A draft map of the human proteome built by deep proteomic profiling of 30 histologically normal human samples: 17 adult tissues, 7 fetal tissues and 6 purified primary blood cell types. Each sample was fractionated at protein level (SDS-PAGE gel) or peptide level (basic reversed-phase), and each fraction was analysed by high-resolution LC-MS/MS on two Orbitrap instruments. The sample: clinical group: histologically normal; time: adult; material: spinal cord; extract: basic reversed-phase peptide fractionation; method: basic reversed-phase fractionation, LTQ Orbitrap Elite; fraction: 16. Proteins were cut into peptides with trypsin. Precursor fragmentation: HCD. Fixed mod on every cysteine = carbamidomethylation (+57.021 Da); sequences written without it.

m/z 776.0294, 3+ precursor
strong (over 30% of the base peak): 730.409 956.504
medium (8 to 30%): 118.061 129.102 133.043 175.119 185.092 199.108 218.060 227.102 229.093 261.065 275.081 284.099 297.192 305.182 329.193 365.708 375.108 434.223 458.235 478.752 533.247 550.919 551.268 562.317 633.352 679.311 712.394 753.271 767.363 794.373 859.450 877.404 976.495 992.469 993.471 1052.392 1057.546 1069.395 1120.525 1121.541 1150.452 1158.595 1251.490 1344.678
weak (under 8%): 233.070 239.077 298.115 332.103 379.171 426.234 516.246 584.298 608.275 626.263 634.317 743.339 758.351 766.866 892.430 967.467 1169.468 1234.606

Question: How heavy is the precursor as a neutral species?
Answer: The m/z less the proton mass (1.00728), all multiplied by 3, is 2325.066 Da.

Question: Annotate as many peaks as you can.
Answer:
m/z 129.10: y1-H2O
m/z 133.04: immonium C(cam)
m/z 185.09: internal PS
m/z 199.11: internal TP
m/z 227.10: internal PE
m/z 233.07: a2
m/z 261.07: b2
m/z 275.08: internal CN
m/z 297.19: internal PAK
m/z 305.18: y3
m/z 365.71: y7++
m/z 375.11: b3
m/z 379.17: internal PSGH
m/z 426.23: internal EPAK
m/z 434.22: y4
m/z 478.75: y9++
m/z 562.32: y5
m/z 584.30: internal PAKEGT
m/z 608.28: internal PSGHTQ
m/z 626.26: b12-H2O++
m/z 633.35: y6
m/z 712.39: y7-H2O
m/z 730.41: y7
m/z 753.27: b7
m/z 859.45: y8
m/z 956.50: y9
m/z 967.47: y19-H2O++
m/z 976.50: y19++
m/z 1052.39: b10-NH3
m/z 1057.55: y10
m/z 1069.40: b10
m/z 1150.45: b11-H2O
m/z 1158.60: y11
m/z 1344.68: y13

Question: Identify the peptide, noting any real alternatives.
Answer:
#1 [+43.0058]-GCNPSGHTQSVTTPEPAKEGTK (high, 99%)

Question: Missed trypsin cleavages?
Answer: The number of missed sites is 1: after K18.

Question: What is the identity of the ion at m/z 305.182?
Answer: m/z: 305.182 | Ion: y3 | Description: the last 3 residues (GTK), charge 1+

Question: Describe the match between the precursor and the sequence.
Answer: The m/z calculates to 776.0291, so the error is +0.4 ppm.

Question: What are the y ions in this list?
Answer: y3, y4, y5, y6, y7, y8, y9, y10, y11, y13 and y19.